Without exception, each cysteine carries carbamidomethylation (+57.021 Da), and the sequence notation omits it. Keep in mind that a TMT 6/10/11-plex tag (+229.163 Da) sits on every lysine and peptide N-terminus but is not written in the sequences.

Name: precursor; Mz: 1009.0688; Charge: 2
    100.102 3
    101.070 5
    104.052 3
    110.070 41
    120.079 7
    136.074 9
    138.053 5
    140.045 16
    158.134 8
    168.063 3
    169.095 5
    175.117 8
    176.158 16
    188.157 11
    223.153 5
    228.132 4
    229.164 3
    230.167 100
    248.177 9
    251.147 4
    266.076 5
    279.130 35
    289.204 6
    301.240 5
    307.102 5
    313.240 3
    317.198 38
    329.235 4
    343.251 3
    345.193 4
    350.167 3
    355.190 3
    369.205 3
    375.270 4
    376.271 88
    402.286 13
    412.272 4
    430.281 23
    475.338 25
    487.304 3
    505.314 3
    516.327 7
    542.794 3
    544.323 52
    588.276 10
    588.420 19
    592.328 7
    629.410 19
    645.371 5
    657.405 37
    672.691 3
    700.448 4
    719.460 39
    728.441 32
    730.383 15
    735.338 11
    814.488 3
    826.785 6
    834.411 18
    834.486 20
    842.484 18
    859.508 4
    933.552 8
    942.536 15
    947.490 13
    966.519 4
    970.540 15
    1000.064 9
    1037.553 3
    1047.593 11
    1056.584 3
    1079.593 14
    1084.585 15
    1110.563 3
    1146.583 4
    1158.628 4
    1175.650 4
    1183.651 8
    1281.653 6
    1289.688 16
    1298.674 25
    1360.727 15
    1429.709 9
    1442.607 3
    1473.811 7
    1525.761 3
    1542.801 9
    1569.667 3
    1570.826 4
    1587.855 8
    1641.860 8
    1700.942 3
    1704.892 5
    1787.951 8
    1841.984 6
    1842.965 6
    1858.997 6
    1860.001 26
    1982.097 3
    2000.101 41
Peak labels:
101.070,immonium Q
104.052,immonium M
228.132,int(IN)
230.167,intact tag
289.204,a1
317.198,b1
376.271,y1
402.286,a2
412.272,b2-H2O
430.281,b2
475.338,y2
516.327,a3
544.323,b3
588.420,y3
629.410,a4
657.405,b4
700.448,a5
719.460,y4
728.441,b5
814.488,a6
834.486,y5
842.484,b6
933.552,y6
970.540,b7
1000.064,precursor-H2O++
1047.593,y7
1056.584,a8
1084.585,b8
1158.628,y8-NH3
1175.650,y8
1183.651,b9
1281.653,b10-NH3
1289.688,y9
1298.674,b10
1360.727,y10
1429.709,b11
1473.811,y11
1525.761,b12-NH3
1542.801,b12
1570.826,y12-NH3
1587.855,y12
1641.860,b13
1700.942,y13
Call: SINLANQNVDMLVK (90%)
Elemental formula: C82[13C]8H155N21[15N]2O26S
Monoisotopic mass: 2016.1443 Da
Mass error: -10.6 ppm
Bonds covered: 13 of 13
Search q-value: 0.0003
Source protein: Matrin-type domain-containing protein (NEMVEDRAFT_v1g238693, A7RJ77)
Protein's organism: Nematostella vectensis
Measured neutral mass: 2016.123 Da

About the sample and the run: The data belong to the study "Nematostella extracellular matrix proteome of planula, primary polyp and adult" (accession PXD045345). Species of origin: Nematostella vectensis. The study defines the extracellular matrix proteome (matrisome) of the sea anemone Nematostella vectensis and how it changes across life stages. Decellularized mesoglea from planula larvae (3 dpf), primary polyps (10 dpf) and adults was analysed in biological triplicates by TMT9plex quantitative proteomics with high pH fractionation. The peptides come from proteins digested with trypsin. Instrument: Q Exactive.